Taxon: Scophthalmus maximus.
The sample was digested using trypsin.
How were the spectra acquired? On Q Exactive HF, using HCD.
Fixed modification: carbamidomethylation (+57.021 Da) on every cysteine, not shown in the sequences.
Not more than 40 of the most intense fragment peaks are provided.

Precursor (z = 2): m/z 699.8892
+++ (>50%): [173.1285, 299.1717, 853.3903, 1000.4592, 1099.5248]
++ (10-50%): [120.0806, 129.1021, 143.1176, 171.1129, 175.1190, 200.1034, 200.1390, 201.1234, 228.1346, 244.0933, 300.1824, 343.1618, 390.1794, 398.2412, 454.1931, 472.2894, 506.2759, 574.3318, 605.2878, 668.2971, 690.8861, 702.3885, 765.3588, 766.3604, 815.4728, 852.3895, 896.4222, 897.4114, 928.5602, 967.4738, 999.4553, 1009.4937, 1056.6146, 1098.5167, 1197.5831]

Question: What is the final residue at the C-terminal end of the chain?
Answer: R, that is, arginine.

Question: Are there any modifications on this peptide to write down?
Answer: None to report.

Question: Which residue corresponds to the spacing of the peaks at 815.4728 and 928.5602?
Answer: Difference 113.0874, in line with leucine or isoleucine (L/I) (residue mass 113.0841).

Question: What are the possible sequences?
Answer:
1. QDVQLLQASIQR (0.99)

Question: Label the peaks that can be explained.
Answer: y7 at 815.4728, y6 at 702.3885, prec-H2O²⁺ at 690.8861, y8 at 928.5602, y9 at 1056.6146, y5 at 574.3318, b4-NH3 at 454.1931, y1 at 175.1190, b2 at 244.0933, b3 at 343.1618

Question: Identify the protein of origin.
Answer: V-type proton ATPase subunit E 1-like (F2P81_018913, A0A6A4SBY1), residues 247 to 258 (other genes whose proteins hold it: 2).

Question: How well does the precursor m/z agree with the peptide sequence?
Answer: We calculate m/z 699.8886, so the error is +0.8 ppm.

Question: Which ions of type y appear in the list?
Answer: y1, y5, y6, y7, y8 and y9.